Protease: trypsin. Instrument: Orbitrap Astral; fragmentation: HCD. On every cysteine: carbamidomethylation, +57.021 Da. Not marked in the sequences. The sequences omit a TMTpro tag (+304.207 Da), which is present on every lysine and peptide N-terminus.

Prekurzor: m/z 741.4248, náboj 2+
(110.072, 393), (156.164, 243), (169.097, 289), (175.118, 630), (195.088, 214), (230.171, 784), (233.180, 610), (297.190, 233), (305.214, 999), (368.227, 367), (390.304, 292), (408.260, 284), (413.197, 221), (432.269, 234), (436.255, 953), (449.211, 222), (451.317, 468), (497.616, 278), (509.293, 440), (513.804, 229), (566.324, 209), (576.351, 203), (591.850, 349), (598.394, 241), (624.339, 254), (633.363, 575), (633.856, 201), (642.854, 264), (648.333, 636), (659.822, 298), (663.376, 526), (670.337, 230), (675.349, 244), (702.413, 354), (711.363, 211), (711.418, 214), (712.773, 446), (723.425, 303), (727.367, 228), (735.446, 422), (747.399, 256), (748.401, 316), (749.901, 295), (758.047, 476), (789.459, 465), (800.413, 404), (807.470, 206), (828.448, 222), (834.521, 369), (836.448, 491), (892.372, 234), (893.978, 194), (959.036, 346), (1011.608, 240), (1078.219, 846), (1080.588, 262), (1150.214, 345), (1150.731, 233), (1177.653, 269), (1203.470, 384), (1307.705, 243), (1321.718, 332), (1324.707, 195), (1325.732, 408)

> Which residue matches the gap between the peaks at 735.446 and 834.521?
The spacing of 99.075 matches valine (V), whose residue mass is 99.068.

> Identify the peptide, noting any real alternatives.
- MPDVHFK	very strong

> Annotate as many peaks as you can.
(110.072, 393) H immonium, (156.164, 243) ?, (169.097, 289) ?, (175.118, 630) ?, (195.088, 214) ?, (230.171, 784) ?, (233.180, 610) ?, (297.190, 233) ?, (305.214, 999) whole tag, (368.227, 367) ?, (390.304, 292) ?, (408.260, 284) a1, (413.197, 221) ?, (432.269, 234) ?, (436.255, 953) b1, (449.211, 222) ?, (451.317, 468) y1, (497.616, 278) ?, (509.293, 440) ?, (513.804, 229) ?, (566.324, 209) ?, (576.351, 203) ?, (591.850, 349) ?, (598.394, 241) y2, (624.339, 254) ?, (633.363, 575) ?, (633.856, 201) ?, (642.854, 264) ?, (648.333, 636) b3, (659.822, 298) ?, (663.376, 526) ?, (670.337, 230) ?, (675.349, 244) ?, (702.413, 354) ?, (711.363, 211) ?, (711.418, 214) ?, (712.773, 446) ?, (723.425, 303) ?, (727.367, 228) ?, (735.446, 422) y3, (747.399, 256) b4, (748.401, 316) ?, (749.901, 295) ?, (758.047, 476) ?, (789.459, 465) ?, (800.413, 404) ?, (807.470, 206) ?, (828.448, 222) ?, (834.521, 369) y4, (836.448, 491) ?, (892.372, 234) ?, (893.978, 194) ?, (959.036, 346) ?, (1011.608, 240) ?, (1078.219, 846) ?, (1080.588, 262) ?, (1150.214, 345) ?, (1150.731, 233) ?, (1177.653, 269) ?, (1203.470, 384) ?, (1307.705, 243) ?, (1321.718, 332) ?, (1324.707, 195) ?, (1325.732, 408) ?